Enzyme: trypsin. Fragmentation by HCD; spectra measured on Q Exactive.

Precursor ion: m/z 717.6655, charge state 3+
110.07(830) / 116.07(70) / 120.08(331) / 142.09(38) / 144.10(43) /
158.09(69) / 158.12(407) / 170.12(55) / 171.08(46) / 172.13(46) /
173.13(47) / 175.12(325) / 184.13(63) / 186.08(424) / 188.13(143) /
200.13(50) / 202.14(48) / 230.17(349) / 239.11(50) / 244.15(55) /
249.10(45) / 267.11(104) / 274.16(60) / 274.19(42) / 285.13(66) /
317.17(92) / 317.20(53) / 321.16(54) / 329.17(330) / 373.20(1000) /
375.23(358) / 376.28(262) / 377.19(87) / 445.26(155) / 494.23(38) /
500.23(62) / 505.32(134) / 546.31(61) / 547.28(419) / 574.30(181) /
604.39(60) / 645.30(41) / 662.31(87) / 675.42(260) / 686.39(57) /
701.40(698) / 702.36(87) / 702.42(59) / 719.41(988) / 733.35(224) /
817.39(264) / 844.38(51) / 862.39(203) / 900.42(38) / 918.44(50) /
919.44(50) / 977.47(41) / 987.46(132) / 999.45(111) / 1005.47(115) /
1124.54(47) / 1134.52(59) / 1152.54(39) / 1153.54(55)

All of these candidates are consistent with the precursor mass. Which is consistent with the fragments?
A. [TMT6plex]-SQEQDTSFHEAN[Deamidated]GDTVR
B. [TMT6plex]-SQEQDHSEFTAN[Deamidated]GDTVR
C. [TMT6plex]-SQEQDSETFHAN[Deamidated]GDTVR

Option: A; peptide: [TMT6plex]-SQEQDTSFHEAN[Deamidated]GDTVR.

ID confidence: 99%
Fragment ions: H immonium at 110.07, F immonium at 120.08, y1-17 at 158.09, y1 at 175.12, tag ion at 230.17, int HE-28 at 239.11, int HE-18 at 249.10, int HE at 267.11, y2 at 274.19, int FH at 285.13, b1 at 317.20, y3 at 375.23, b2 at 445.26, y9^2+ at 500.23, a3 at 546.31, y5 at 547.28, b3 at 574.30, b9^2+ at 645.30, y6 at 662.31, b4 at 702.36, y7 at 733.35, b5 at 817.39, y8-18 at 844.38, y8 at 862.39, b6-18 at 900.42, b6 at 918.44, b6 isotope at 919.44, a7 at 977.47, b7-18 at 987.46, y9 at 999.45, b7 at 1005.47, a8 at 1124.54, b8-18 at 1134.52, b8 at 1152.54, b8 isotope at 1153.54